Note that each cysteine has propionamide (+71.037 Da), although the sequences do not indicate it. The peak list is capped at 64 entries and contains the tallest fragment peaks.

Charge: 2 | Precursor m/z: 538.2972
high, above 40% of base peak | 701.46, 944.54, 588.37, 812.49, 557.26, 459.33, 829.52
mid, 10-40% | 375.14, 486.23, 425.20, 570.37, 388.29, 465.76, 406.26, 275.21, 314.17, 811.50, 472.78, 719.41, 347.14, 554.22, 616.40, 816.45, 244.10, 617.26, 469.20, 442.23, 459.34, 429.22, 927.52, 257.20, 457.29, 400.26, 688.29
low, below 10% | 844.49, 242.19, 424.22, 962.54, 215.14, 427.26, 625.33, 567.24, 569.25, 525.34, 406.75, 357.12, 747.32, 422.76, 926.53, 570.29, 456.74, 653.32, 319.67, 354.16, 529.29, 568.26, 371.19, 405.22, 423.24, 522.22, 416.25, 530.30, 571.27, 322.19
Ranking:
- MDQLEALKK: confident
Mods: none
Calculated monoisotopic mass: 1074.5743 Da
Precursor error: +5.1 ppm
Stretches of unproven order: none
Peak annotations:
- 275.21: y2
- 388.29: y3
- 459.33: y4
- 588.37: y5
- 701.46: y6
- 829.52: y7
- 944.54: y8
- 472.78: y8(2+)
- 375.14: b3
- 617.26: b5
- 688.29: b6
- 570.37: y5-18
- 811.50: y7-18
- 812.49: y7-17
- 406.26: y7-18(2+)
- 406.75: y7-17(2+)
- 926.53: y8-18
- 927.52: y8-17
- 357.12: b3-18
- 347.14: a3
- 529.29: prec-18(2+)
- 242.19: int. LK
- 244.10: int. DQ
- 314.17: int. LEA
- 371.19: int. QLE
- 442.23: int. QLEA

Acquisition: This sample is of Homo sapiens origin. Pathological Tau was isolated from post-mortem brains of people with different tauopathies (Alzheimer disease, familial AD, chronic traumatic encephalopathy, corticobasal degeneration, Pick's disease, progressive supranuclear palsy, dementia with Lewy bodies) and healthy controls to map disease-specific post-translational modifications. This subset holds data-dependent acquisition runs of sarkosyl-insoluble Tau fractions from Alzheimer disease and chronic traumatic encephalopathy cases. The sample: material: cerebral cortex; clinical group: Alzheimer disease; extract: sarkosyl-insoluble fraction. Cleaved with trypsin. Run on timsTOF Pro.